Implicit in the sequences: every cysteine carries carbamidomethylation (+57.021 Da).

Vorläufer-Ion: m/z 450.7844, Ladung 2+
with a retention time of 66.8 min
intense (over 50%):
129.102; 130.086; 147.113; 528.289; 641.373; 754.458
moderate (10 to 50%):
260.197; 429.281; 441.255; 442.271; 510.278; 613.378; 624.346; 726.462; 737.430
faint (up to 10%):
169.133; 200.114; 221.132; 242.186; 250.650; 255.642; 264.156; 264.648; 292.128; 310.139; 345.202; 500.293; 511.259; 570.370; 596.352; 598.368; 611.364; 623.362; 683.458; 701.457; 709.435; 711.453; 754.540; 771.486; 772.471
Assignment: [+43.0058]-RLQSLLK, highly likely, 90%
PTMs: carbamylation on the N-terminus
Monoisotopic mass: 899.5553 Da
Error: -1.1 ppm
Explained intensity: 86%
Neutral mass: 899.554 Da
Stretches of unproven order: L2-Q3
Peak identities:
y1+	147.113
y2+	260.197
y6+	701.457
b1+	200.114
b3+	441.255
b4+	528.289
b4++	264.648
b5+	641.373
b6+	754.458
y1-H2O+	129.102
y1-NH3+	130.086
y2-H2O+	242.186
b4-H2O+	510.278
b4-NH3+	511.259
b4-H2O++	255.642
b5-H2O+	623.362
b5-NH3+	624.346
b6-NH3+	737.430
a4+	500.293
a5+	613.378
a6+	726.462
precursor-NH3++	442.271

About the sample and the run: Digestion enzyme: trypsin. Which instrument and fragmentation? Orbitrap Exploris 480 and HCD.